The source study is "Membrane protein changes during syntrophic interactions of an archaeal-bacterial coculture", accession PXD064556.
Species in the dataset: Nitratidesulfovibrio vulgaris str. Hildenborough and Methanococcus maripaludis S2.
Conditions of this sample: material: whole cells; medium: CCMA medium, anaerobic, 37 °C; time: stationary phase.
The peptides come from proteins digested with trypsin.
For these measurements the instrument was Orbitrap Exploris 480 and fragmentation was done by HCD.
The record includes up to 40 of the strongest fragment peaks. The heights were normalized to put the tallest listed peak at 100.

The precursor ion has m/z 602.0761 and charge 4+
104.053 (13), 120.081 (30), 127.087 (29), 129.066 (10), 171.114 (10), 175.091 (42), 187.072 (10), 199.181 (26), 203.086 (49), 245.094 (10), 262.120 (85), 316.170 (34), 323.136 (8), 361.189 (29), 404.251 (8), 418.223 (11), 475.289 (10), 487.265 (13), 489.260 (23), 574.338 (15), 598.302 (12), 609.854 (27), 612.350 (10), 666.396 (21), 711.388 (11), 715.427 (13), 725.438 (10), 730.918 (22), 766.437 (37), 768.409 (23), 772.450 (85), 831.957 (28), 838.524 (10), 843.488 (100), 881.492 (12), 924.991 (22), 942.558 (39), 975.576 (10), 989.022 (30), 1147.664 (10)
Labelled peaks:
Imm-M 104.053
internal-GA 129.066
internal-IG 171.114
a2 175.091
internal-GE 187.072
b2 203.086
b3 316.170
y4 404.251
y5 475.289
y11++ 574.338
y12++ 609.854
y6 612.350
y13++ 666.396
y7 725.438
y14++ 730.918
y15++ 766.437
y16++ 831.957
y8 838.524
y18++ 924.991
y9 975.576
y20++ 989.022
y11 1147.664
Candidate sequences: {"AMLIGAGEMAELAATHLLHAGISK": "99%"}
Molecular formula: C105H177N29O31S2 | Theoretical neutral mass: 2404.2607 Da | Error: +6.1 ppm | Cleavages seen: 16 of 23 | Species: Nitratidesulfovibrio vulgaris | Stretches of unproven order: A1-M2, G5-A6, G7-E8, A14-T15, G21-K24
Looks chimeric with: FNVAGLIAGWR (2+), giving b2 262.120, b3 361.189, y3 418.223, y4 489.260, y6 715.427, y7 772.450, y8 843.488, y9 942.558